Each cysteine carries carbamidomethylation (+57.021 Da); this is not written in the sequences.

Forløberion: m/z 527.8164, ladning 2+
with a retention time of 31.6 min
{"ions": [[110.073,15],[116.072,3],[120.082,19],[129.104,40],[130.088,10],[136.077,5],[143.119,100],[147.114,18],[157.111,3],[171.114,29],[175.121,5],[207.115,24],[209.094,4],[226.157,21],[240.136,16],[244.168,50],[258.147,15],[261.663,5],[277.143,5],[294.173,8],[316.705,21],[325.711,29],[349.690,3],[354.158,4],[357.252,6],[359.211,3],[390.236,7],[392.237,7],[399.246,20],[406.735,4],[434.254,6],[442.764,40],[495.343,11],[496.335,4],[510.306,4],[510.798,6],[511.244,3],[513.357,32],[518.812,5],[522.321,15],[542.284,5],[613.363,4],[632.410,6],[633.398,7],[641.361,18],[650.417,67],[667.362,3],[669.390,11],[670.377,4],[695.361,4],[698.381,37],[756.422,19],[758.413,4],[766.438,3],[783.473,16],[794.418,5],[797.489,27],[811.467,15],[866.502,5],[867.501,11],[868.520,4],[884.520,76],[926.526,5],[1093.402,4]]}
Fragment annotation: {"y1 +K": 147.114, "y2 +P": 244.168, "y3 +L": 357.252, "y4 +R": 513.357, "y5 +H": 650.417, "y5^2": 325.711, "y6 +F": 797.489, "y6^2": 399.246, "y7 +S": 884.520, "y7^2": 442.764, "b2 +GI": 171.114, "b3 +S": 258.147, "b5 +FH": 542.284, "b6 +R": 698.381, "b6^2": 349.690, "b7 +L": 811.467, "y1-H2O": 129.104, "y1-NH3": 130.088, "y2-H2O": 226.157, "y4-H2O": 495.343, "y4-NH3": 496.335, "y5-NH3": 633.398, "y7-H2O": 866.502, "y7-NH3": 867.501, "y7-NH3^2": 434.254, "b3-H2O": 240.136, "a2": 143.119, "a7": 783.473, "precursor-H2O^2": 518.812, "imm H": 110.073, "imm F": 120.082}
Sequence: GISFHRLPK [confident, 99%]
Elemental formula: C49H79N15O11
Monoisotopic mass: 1053.6083 Da
Bond coverage: 7 of 8
Protein: THAP domain-containing protein 7 (THAP7, Q9BT49)
Location: 22-30
Protein's organism: Homo sapiens

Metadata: Sample origin: Homo sapiens. The protease here was trypsin. The spectra were recorded with HCD fragmentation.